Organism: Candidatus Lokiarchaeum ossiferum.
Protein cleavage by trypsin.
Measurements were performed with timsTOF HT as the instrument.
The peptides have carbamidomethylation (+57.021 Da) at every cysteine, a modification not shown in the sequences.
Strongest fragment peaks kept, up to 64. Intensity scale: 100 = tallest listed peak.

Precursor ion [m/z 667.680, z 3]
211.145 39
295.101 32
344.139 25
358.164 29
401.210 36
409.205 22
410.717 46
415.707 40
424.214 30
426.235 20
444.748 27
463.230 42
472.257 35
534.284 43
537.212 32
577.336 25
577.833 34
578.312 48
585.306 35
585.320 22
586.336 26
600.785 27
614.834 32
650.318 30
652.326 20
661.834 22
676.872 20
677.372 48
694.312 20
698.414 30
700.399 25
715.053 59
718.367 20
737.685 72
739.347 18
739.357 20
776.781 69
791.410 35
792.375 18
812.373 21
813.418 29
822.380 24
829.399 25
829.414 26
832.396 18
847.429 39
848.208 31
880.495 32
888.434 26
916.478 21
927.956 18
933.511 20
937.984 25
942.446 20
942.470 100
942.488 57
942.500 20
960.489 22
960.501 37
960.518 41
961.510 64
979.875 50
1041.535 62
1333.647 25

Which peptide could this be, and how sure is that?
KYELDPTIVEDLIMHGK (confident, 99%)

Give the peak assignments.
415.707 b7-NH3²⁺, 424.214 b7²⁺, 463.230 y8-NH3²⁺, 534.284 b4, 585.320 y5, 652.326 b11²⁺, 676.872 y12²⁺, 698.414 y6, 813.418 y7, 829.414 b7-H2O, 847.429 b7, 927.956 b16²⁺, 942.470 y8, 942.488 b8-H2O, 960.501 b8, 1041.535 y9

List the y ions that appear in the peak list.
y5, y6, y7, y8, y9 and y12.